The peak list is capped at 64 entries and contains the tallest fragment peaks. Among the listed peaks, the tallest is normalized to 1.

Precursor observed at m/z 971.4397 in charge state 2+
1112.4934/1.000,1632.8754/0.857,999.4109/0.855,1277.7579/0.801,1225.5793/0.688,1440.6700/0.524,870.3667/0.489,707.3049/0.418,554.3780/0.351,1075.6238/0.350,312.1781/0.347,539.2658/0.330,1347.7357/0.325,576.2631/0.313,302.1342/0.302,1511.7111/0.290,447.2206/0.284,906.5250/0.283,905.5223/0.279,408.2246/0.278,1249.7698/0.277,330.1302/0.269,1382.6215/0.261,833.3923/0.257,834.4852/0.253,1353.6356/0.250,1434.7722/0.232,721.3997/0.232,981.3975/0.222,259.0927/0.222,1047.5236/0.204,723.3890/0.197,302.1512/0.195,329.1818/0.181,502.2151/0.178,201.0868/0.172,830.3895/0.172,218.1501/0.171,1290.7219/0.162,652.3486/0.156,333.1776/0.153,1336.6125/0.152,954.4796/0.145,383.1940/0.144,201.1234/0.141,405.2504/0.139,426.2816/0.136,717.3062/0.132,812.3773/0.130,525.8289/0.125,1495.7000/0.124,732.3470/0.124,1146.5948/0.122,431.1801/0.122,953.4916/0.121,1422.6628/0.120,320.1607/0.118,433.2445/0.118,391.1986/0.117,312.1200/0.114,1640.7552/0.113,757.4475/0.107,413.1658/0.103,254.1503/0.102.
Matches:
- TAEEASQLIEYMENDAK: almost certain
Modifications: none | Monoisotopic mass: 1940.8673 Da | Matched intensity: 50% | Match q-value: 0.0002 | From protein: Mediator of RNA polymerase II transcription subunit 5 (NUT1, P53114) | Position in protein: 979-995
Fragment matches: [(1112.4934, "y9"), (999.4109, "y8"), (1225.5793, "y10"), (1440.6700, "y12"), (870.3667, "y7"), (707.3049, "y6"), (576.2631, "y5"), (302.1342, "b3"), (1511.7111, "y13"), (447.2206, "y4"), (330.1302, "int. AEE"), (1353.6356, "y11"), (981.3975, "y8-H2O"), (259.0927, "int. EE"), (329.1818, "int. SQL"), (502.2151, "b5"), (201.0868, "int. AE"), (830.3895, "b8"), (218.1501, "y2"), (333.1776, "y3"), (1336.6125, "y11-NH3"), (201.1234, "y2-NH3"), (717.3062, "b7"), (812.3773, "b8-H2O"), (431.1801, "b4"), (1422.6628, "y12-H2O"), (312.1200, "int. AEE-H2O"), (1640.7552, "y14"), (413.1658, "b4-H2O")]

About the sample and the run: The sample is from Saccharomyces cerevisiae. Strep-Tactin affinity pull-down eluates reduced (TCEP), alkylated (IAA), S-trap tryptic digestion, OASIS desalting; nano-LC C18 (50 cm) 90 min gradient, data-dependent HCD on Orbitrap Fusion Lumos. Sample conditions: material: affinity pull-down eluate. The digesting enzyme was trypsin. The instrument used was Orbitrap Fusion Lumos. Charge deconvolution was applied to those fragments whose charge was readable.